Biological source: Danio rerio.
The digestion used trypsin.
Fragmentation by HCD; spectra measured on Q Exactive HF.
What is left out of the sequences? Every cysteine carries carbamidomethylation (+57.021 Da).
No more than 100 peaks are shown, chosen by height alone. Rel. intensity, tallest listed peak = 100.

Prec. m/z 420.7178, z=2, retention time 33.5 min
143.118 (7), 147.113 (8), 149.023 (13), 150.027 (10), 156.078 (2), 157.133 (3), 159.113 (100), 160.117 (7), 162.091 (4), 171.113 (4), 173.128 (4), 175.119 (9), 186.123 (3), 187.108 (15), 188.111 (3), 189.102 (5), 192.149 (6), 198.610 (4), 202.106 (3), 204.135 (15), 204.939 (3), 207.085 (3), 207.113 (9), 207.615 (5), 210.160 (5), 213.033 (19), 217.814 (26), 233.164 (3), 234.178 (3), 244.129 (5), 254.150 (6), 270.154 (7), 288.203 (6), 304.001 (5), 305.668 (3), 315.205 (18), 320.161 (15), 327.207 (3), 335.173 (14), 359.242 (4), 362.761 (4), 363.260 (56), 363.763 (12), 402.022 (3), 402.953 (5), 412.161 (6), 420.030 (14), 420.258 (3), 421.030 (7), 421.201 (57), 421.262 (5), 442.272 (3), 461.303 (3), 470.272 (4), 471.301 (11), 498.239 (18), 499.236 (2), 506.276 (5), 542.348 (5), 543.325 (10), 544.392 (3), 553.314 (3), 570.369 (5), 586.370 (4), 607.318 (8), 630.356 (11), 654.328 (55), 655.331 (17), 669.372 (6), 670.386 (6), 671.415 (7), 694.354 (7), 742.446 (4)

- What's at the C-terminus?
  Lysine, symbol K.

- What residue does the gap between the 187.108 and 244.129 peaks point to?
  Observed 57.021, residue mass 57.021, matched to glycine (G).

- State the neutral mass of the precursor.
  839.421 Da, i.e. (m/z − 1.00728) × 2.

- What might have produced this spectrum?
  SVGVYMGK
ID confidence: 0.99

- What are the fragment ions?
  147.113,y_1
204.135,y_2
335.173,y_3
498.239,y_4
654.328,y_6
187.108,b_2
244.129,b_3
186.123,y_2-H2O
159.113,a_2
320.161,internal GVY
160.117,a_2 isotope
188.111,b_2 isotope
655.331,y_6 isotope

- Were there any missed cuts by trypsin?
  No missed cleavages.

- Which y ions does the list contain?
  y1, y2, y3, y4 and y6.